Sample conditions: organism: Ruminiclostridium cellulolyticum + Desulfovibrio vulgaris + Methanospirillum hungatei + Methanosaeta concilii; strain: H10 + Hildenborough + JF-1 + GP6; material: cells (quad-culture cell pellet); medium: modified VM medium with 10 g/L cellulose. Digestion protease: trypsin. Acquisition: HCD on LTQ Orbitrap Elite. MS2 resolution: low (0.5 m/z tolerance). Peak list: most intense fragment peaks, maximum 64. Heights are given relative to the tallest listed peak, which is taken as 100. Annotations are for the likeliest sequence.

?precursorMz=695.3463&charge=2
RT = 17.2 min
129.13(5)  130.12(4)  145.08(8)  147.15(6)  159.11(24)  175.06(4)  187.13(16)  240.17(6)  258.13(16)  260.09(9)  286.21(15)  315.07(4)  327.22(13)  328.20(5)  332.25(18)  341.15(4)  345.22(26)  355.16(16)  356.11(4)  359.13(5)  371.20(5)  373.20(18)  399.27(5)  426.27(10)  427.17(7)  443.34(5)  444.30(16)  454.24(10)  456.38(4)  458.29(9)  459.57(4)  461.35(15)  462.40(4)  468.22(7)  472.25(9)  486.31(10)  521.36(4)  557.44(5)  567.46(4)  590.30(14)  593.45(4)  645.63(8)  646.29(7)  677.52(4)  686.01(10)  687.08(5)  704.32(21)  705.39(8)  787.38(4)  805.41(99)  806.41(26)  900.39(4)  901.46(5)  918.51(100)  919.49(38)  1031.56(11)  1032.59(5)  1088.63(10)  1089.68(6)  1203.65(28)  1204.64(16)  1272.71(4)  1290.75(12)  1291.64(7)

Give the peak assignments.
y1 (147.15); y3 (332.25); y4 (461.35); y5 (590.30); y6 (704.32); y7 (805.41); y8 (918.51); y9 (1031.56); y10 (1088.63); y11 (1203.65); y12 (1290.75); b2 (187.13); b4 (359.13); b5 (472.25); y1-H2O (129.13); y2-NH3 (258.13); y4-H2O (443.34); y7-H2O (787.38); y8-H2O (900.39); y12-H2O (1272.71); b4-H2O (341.15); b5-H2O (454.24); b6-H2O (567.46); a2 (159.11); a6 (557.44); a5 or y4-NH3 (444.30); y4 13C (462.40); y6 13C (705.39); y7 13C (806.41); y8 13C (919.49); y9 13C (1032.59); y10 13C (1089.68); y11 13C (1204.64); y12 13C (1291.64)

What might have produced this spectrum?
VSDGIITNEEGQK [high]